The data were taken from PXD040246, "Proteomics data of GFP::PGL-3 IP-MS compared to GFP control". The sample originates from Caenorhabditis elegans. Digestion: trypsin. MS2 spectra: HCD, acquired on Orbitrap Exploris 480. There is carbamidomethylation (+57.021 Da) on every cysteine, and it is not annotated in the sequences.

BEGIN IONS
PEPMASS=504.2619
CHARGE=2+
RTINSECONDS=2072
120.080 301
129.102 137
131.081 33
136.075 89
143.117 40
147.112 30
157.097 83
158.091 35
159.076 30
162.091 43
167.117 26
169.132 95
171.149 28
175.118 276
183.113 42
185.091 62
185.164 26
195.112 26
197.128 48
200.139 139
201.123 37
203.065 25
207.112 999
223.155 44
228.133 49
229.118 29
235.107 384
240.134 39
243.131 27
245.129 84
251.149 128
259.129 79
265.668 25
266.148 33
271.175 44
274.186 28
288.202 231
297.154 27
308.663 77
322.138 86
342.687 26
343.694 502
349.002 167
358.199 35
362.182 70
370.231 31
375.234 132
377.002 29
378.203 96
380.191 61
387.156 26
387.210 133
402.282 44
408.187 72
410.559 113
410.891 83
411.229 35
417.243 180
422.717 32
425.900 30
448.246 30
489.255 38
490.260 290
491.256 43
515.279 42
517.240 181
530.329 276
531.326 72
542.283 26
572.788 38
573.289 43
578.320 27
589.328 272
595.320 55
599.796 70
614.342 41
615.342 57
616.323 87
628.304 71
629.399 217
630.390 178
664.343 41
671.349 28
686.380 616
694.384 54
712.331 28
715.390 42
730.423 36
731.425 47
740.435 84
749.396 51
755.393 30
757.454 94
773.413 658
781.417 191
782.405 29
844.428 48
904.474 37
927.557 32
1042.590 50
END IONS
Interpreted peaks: y1+ +R 175.118, y2+ +L 288.202, y3+ +S 375.234, y4+ +D 490.260, y5+ +V 589.328, y6+ +P 686.380, y6++ 343.694, y7+ +S 773.413, y7++ 387.210, b2+ +SF 235.107, b3+ +S 322.138, y1-NH3+ 158.091, y2-NH3+ 271.175, y7-H2O++ 378.203, a2+ 207.112, int SP-CO 157.097, int PV-CO 169.132, int SL-H2O 183.113, int SP 185.091, int PV 197.128, int SL 201.123, int DS 203.065, immonium F 120.080
Sequence: SFSPVDSLR
Certainty: very high, 99%
PTMs: none | Monoisotopic mass: 1006.5084 Da | Mass error: +0.9 ppm | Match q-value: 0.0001 | Organism: Caenorhabditis elegans | Residues the ladder does not order: S1-F2